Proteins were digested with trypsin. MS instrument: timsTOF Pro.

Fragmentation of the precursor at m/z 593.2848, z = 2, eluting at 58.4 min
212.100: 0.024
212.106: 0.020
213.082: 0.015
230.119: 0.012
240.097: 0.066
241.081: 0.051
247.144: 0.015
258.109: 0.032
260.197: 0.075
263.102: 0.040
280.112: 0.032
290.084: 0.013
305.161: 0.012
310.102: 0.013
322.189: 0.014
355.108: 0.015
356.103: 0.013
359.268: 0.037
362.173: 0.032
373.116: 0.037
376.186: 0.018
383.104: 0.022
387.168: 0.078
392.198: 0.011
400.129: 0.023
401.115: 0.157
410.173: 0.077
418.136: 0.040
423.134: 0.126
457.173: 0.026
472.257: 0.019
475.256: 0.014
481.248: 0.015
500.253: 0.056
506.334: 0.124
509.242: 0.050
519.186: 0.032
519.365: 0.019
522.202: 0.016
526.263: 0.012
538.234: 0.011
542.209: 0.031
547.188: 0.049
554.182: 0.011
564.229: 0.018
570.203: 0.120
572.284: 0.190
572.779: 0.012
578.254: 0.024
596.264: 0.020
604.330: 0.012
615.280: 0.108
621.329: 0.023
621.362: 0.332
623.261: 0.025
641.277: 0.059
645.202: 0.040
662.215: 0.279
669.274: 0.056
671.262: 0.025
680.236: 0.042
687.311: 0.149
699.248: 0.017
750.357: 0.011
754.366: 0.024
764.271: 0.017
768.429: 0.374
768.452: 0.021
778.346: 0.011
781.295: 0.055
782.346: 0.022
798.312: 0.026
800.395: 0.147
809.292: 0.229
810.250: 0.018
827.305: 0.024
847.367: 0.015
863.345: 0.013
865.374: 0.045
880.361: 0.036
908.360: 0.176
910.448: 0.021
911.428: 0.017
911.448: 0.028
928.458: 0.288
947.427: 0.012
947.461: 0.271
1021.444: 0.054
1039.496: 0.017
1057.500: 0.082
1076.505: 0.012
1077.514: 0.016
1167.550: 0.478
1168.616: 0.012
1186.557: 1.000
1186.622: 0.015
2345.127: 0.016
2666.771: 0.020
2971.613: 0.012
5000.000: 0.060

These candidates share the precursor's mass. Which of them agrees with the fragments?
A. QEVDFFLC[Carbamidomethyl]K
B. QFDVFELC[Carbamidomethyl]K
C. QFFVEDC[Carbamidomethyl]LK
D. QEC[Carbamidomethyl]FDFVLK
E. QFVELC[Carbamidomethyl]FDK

The answer is D, QEC[Carbamidomethyl]FDFVLK. Matched b and y ions per candidate: 3 for A, 2 for B, 3 for C, 11 for D and 2 for E.

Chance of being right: 99%
Ions assigned:
ion	m/z
b2-H2O	240.10
b2-NH3	241.08
b2	258.11
y2	260.20
y3	359.27
int(DFV)	362.17
b3-H2O	400.13
b3-NH3	401.12
int(FDF)	410.17
b3	418.14
int(C[Carbamidomethyl]FD)	423.13
int(DFVL)	475.26
y4	506.33
int(FDFV)	509.24
int(C[Carbamidomethyl]FDF)	570.20
y5-NH3	604.33
y5	621.36
b5	680.24
y6	768.43
b6-H2O	809.29
b6	827.31
b7-H2O	908.36
y7-H2O	910.45
y7-NH3	911.43
y7	928.46
b8-H2O	1021.44
y8-H2O	1039.50
y8	1057.50